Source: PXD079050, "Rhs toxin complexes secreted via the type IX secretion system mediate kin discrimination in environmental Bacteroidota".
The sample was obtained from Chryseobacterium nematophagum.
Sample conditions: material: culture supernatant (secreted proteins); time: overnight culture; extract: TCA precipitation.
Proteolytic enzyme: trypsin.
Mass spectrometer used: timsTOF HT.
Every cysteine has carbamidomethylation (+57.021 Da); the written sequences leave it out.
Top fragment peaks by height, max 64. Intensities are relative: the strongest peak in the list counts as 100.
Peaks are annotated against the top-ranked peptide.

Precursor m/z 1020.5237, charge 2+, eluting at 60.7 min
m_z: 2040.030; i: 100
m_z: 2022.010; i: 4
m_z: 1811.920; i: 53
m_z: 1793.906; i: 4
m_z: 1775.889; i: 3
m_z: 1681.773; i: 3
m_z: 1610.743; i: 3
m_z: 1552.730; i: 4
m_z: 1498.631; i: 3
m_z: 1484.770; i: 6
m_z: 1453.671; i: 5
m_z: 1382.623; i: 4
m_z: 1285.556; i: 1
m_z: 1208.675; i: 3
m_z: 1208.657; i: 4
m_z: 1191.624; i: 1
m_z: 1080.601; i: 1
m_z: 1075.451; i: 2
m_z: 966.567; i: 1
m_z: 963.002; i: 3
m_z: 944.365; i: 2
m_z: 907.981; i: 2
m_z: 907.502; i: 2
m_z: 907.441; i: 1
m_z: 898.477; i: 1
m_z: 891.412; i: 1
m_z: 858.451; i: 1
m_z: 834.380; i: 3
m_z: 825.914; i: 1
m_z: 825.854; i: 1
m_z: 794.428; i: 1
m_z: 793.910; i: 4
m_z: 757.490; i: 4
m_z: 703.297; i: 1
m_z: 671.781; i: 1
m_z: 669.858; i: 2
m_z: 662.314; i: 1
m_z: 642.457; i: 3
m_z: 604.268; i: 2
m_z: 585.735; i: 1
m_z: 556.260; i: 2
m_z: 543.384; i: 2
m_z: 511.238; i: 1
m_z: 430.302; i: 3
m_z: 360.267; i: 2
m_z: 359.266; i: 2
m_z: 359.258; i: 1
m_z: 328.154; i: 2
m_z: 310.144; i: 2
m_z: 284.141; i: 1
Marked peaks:
359.27: y3 +VLK
430.30: y4 +A
543.38: y5 +I
642.46: y6 +V
757.49: y7 +D
1080.60: y10 +DAH
1208.66: y11 +Q
1484.77: y13 +FE
1811.92: y16 +PET
963.00: y17++ +I
556.26: b5
1075.45: b9
1610.74: b14
1681.77: b15 +A
1191.62: y11-NH3
1793.91: y16-H2O
2040.03: precursor
Best match: DIPETFEQDAHDVIAVLK
Confidence: 99%
Other possibilities: none close
Mods: none
Elemental formula: C91H142N22O31
Precursor error: +5.7 ppm
Explained intensity: 75%
Cleavages seen: 11 of 17
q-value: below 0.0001
Measured neutral mass: 2039.033 Da